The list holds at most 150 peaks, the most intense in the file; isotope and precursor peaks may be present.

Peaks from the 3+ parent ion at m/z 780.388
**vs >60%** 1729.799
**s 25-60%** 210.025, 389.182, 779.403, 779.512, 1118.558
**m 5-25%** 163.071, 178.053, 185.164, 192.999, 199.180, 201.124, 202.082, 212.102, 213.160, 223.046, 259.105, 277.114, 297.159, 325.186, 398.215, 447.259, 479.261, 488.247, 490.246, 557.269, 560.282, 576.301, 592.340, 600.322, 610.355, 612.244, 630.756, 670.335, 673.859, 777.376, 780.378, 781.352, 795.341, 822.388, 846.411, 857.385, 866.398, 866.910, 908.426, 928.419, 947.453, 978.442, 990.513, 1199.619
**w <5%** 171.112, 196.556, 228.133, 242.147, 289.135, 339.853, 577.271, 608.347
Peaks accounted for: 577.27 (y5), 289.14 (y5(2+)), 795.34 (y7), 908.43 (y8), 1118.56 (y10), 1729.80 (y15), 610.36 (b6), 479.26 (b5-18), 592.34 (b6-18), 947.45 (b9-17), 242.15 (a3), 325.19 (int(PNL)), 612.24 (int(PPC[+57.0215]EQ))
Potential peptides: {"TAPNLLPPC[+57.0215]EQPLLSMSNNSR": 0.90}
Chemical formula: C98H163N29O33S2 | Calculated monoisotopic mass: 2338.1410 Da | Bonds covered: 5 of 20 | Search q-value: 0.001 | Precursor neutral mass: 2338.142 Da | Order taken from the database: T1-L6, P7-Q11, P12-L13, S15-M16, S17-R21

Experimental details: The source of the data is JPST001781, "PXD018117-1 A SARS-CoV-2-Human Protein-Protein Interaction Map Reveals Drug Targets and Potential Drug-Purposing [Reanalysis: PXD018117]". Digestion: trypsin. Recorded on Q Exactive Plus.